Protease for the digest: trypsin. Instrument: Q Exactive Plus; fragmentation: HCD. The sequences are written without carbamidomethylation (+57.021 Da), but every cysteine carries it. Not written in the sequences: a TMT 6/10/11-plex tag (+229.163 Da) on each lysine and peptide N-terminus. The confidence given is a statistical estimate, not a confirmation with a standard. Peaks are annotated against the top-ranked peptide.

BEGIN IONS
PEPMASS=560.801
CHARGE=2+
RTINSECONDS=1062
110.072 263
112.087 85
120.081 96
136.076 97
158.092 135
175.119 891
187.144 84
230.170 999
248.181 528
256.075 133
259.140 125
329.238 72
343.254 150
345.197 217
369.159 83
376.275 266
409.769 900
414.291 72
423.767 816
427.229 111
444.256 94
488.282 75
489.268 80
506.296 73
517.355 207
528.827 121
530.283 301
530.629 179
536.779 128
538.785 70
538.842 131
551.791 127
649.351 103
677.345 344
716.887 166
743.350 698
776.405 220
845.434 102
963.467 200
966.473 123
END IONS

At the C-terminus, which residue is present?
Arginine [R].

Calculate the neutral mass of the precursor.
The expression (m/z − 1.00728) × 2 evaluates to 1119.587 Da.

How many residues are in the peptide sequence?
8 residues in total.

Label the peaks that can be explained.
[(230.170, "cleaved tag"), (175.119, "y1"), (677.345, "b4"), (776.405, "y7"), (345.197, "b1"), (158.092, "y1-NH3"), (551.791, "p-H2O^2+"), (259.140, "y2-NH3"), (427.229, "y4-NH3"), (649.351, "a4"), (845.434, "b6"), (120.081, "imm F"), (444.256, "y4"), (112.087, "imm R-NH3")]

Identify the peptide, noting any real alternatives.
{"DANFPATR": "firm"}

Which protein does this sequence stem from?
DUF2795 domain-containing protein (E8L03_10150, A0ABX6NGK8), residues 18 to 25 (not unique: other genes encoding it, 1).

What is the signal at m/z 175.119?
The signal at m/z 175.119 corresponds to y1, namely the last residue (R), charge 1+.